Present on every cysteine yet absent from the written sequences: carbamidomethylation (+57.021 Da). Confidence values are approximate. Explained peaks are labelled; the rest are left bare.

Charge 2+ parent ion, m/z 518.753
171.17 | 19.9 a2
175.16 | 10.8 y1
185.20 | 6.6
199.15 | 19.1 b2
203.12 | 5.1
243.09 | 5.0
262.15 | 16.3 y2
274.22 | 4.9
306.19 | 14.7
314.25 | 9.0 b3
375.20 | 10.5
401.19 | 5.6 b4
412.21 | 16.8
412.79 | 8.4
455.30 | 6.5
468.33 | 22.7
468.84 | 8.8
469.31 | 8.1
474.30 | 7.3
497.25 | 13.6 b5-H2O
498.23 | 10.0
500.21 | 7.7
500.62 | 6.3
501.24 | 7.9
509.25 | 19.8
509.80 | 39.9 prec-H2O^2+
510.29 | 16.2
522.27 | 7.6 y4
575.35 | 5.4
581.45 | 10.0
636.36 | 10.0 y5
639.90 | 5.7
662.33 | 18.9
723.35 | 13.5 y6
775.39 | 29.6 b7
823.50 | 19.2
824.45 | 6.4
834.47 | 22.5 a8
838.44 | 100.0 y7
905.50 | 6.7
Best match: VVDSNPYSR
Confidence: 0.99
Other contenders: none
Modifications: none; Formula: C44H69N13O16; Cleavages seen: 6 of 8; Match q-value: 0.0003; Protein match: Ubiquitin-like modifier-activating enzyme 5 (AB1Y20_000403, A0AB34K9A0); Precursor neutral mass: 1035.491 Da; Order not shown by the fragments: P6-Y7

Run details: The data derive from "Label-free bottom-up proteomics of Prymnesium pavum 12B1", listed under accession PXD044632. Taxonomy: Prymnesium parvum. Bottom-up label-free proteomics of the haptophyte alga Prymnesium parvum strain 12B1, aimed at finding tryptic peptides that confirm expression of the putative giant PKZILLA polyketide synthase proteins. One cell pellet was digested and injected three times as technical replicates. The sample: strain: 12B1; material: lyophilized cell pellet; extract: tryptic peptides (urea/SDS lysate). Protease for the digest: trypsin. The mass spectrometer used was Orbitrap Fusion, with CID as the fragmentation method. Fragment tolerance: 0.5 m/z.